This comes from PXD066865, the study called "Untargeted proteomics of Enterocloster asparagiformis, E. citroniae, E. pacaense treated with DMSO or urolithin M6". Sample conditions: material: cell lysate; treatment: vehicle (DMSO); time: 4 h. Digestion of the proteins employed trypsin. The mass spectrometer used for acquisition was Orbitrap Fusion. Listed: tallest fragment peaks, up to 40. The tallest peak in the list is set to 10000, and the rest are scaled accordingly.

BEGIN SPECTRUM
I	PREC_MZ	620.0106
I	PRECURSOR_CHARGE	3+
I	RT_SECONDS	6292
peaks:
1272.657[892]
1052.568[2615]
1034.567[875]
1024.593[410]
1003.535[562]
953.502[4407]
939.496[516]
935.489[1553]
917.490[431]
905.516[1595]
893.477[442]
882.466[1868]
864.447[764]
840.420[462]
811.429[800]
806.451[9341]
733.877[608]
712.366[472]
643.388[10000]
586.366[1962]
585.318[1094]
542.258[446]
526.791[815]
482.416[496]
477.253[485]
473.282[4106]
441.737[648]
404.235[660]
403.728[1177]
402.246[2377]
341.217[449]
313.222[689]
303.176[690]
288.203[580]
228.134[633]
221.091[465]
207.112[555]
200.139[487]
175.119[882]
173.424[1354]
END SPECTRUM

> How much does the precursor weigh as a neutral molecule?
The expression (m/z − 1.00728) × 3 evaluates to 1857.010 Da.

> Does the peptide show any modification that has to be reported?
None.

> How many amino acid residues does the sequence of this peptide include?
It contains 20 residues.

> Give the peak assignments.
y1 (175.119), y2 (303.176), y3 (402.246), y4 (473.282), y5 (586.366), y6 (643.388), y7 (806.451), y7++ (403.728), y8 (905.516), b3 (228.134), b4 (341.217), b10 (811.429), b11 (882.466), b12 (953.502), b13 (1052.568), b15 (1272.657), b12-H2O (935.489), b13-H2O (1034.567), a3 (200.139), a4 (313.222), internal YG (221.091)

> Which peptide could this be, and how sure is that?
IGGIGPTTGGAAVYGLAVQR
Confidence: 0.99